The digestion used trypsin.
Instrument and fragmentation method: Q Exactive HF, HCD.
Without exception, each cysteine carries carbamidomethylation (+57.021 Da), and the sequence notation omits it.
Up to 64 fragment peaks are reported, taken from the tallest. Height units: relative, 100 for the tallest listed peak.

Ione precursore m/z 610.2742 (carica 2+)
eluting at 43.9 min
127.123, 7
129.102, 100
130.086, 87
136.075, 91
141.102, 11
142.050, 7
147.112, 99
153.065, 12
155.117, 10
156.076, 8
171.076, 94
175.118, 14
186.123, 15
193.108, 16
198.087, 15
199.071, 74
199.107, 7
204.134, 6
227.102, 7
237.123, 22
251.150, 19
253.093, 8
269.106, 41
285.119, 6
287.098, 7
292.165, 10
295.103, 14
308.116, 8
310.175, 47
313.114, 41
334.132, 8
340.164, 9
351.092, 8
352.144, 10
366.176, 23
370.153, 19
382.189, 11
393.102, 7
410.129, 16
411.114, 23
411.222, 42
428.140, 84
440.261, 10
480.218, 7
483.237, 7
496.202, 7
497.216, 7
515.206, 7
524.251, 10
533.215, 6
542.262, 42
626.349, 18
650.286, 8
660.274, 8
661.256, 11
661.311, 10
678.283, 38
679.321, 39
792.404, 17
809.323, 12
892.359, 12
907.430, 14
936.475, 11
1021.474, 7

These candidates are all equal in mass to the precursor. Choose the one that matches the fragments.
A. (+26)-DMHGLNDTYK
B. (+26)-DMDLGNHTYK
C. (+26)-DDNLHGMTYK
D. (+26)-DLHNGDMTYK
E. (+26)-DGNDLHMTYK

Answer: E
The b and y ion matches total 5 for A, 5 for B, 7 for C, 7 for D and 15 for E.

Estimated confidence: 85%
Peak assignments: y(1)-H2O 129.102, y(1)-NH3 130.086, imm Y 136.075, b(1) 142.050, y(1) 147.112, a(2) 171.076, b(2) 199.071, internal LH 251.150, internal HM 269.106, a(3) 285.119, internal GND 287.098, y(2)-H2O 292.165, b(3)-H2O 295.103, y(2) 310.175, b(3) 313.114, y(5)^2+ 340.164, internal HMT-H2O 352.144, internal DLH 366.176, internal HMT 370.153, internal LHM 382.189, b(4)-H2O 410.129, b(4)-NH3 411.114, y(3) 411.222, b(4) 428.140, internal NDLH 480.218, internal LHMT 483.237, internal DLHM 497.216, y(4)-H2O 524.251, internal HMTY 533.215, y(4) 542.262, a(6) 650.286, b(6)-H2O 660.274, b(6)-NH3 661.256, y(5)-H2O 661.311, b(6) 678.283, y(5) 679.321, y(6) 792.404, b(7) 809.323, b(8)-H2O 892.359, y(7) 907.430, y(8) 1021.474